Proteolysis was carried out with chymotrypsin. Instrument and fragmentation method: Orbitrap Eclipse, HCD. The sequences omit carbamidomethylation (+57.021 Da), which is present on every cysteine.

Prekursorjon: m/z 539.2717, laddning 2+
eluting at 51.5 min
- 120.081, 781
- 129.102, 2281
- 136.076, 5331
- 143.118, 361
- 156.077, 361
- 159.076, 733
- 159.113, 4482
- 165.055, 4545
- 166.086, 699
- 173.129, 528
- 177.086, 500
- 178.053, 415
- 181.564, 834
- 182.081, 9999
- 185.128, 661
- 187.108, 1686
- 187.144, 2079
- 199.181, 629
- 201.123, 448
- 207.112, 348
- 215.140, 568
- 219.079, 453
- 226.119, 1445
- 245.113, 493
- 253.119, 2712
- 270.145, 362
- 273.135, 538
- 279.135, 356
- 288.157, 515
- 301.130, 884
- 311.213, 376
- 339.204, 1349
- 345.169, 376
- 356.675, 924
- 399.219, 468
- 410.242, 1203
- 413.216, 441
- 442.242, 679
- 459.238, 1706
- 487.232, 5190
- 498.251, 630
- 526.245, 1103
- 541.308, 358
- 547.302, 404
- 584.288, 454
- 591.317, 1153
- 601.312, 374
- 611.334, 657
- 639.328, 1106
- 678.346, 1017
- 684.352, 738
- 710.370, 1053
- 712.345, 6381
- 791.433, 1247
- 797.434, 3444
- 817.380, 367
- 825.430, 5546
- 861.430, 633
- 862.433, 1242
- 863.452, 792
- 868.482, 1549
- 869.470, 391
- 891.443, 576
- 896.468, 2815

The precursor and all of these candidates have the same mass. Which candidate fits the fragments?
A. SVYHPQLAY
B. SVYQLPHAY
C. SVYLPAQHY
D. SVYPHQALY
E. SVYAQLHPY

Choice A, SVYHPQLAY. b and y ions with a match: 12 for A, 9 for B, 4 for C, 7 for D and 5 for E.

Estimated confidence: 99%
Annotation: 136.076: imm. Y | 159.113: a2 | 182.081: y1 | 185.128: int(LA) | 187.108: b2 | 226.119: int(PQ) | 253.119: y2 | 273.135: int(YH-28) | 301.130: int(YH) | 339.204: int(PQL) | 356.675: b6^2 | 410.242: int(PQLA) | 413.216: b7^2 | 459.238: a4 | 487.232: b4 | 526.245: int(YHPQ) | 584.288: b5 | 591.317: y5 | 684.352: a6 | 712.345: b6 | 797.434: a7 | 825.430: b7 | 891.443: y7 | 896.468: b8